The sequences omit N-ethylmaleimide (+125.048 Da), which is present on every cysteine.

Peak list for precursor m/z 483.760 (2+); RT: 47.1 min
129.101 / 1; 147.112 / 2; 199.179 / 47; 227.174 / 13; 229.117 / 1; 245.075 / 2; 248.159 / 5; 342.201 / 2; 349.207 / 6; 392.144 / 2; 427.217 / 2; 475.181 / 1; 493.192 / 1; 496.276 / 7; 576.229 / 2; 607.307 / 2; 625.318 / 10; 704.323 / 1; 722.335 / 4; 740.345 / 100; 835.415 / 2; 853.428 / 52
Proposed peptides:
1) ILDEFTTK - 99%
Elemental formula: C44H71N9O15; Theoretical neutral mass: 965.5070 Da; Matched intensity: 98%; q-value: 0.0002; Precursor neutral mass: 965.505 Da
Peaks accounted for:
147.112: y1
248.159: y2
349.207: y3
496.276: y4
625.318: y5
740.345: y6
853.428: y7
427.217: y7++
227.174: b2
342.201: b3
129.101: y1-H2O
607.307: y5-H2O
722.335: y6-H2O
835.415: y7-H2O
199.179: a2
229.117: int(LD)
245.075: int(DE)
392.144: int(DEF)
493.192: int(DEFT)

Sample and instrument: Species listed for the study: Yarrowia lipolytica and Rhodotorula toruloides. Recorded for this sample: strain: IFO0880; material: cells; method: label-free data-dependent acquisition, Orbitrap Fusion Lumos. Digestion enzyme: trypsin. The peptide ions were fragmented by HCD.